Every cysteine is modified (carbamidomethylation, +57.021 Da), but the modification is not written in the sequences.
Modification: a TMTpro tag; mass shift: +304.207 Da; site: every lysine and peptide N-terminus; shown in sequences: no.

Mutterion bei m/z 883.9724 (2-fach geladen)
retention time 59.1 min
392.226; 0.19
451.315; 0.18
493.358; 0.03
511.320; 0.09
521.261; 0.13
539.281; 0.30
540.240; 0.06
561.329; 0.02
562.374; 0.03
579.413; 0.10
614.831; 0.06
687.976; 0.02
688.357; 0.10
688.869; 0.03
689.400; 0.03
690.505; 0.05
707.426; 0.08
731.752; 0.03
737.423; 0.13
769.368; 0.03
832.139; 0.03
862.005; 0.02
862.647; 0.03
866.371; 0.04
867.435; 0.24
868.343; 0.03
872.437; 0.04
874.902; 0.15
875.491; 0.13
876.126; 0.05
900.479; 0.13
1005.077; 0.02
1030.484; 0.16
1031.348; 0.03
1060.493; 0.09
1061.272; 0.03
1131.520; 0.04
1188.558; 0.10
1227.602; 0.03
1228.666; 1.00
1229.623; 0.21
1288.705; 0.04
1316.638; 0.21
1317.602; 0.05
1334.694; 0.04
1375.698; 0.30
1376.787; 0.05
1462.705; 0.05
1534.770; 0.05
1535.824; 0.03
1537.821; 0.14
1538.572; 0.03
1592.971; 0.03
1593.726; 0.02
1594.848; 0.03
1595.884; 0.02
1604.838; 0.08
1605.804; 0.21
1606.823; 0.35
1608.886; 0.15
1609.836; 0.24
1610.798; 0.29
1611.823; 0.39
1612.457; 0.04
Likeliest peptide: SFPTYCQQK
Estimated probability: 0.99
PTMs: only the fixed ones; Elemental formula: C67[13C]14H125N15[15N]4O22S; Theoretical neutral mass: 1765.9318 Da; Precursor mass error: -0.9 ppm; Explained intensity: 41%; Bonds covered: 7 of 8; Precursor neutral mass: 1765.930 Da; Stretches of unproven order: P3-T4
Labelled peaks: 451.315 is y1+, 707.426 is y3+, 867.435 is y4+, 1228.666 is y7+, 614.831 is y7++, 1375.698 is y8+, 688.357 is y8++, 737.423 is b4+, 900.479 is b5+, 1060.493 is b6+, 1188.558 is b7+, 1316.638 is b8+, 562.374 is y2-NH3+, 511.320 is a2+, 875.491 is prec-NH3++, 688.869 is y8++ isotope

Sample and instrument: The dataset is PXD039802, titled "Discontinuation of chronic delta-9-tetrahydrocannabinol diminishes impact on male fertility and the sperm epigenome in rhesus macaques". The specimen is from Macaca mulatta. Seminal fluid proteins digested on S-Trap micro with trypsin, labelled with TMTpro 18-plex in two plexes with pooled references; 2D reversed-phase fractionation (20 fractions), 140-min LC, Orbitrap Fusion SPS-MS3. Sample conditions: run type: fraction series; material: seminal fluid; mixed conditions: pre-THC, moderate THC, heavy THC and post-discontinuation samples plus pooled reference. The enzyme used for digestion was trypsin. The experiment used Orbitrap Fusion as its mass spectrometer.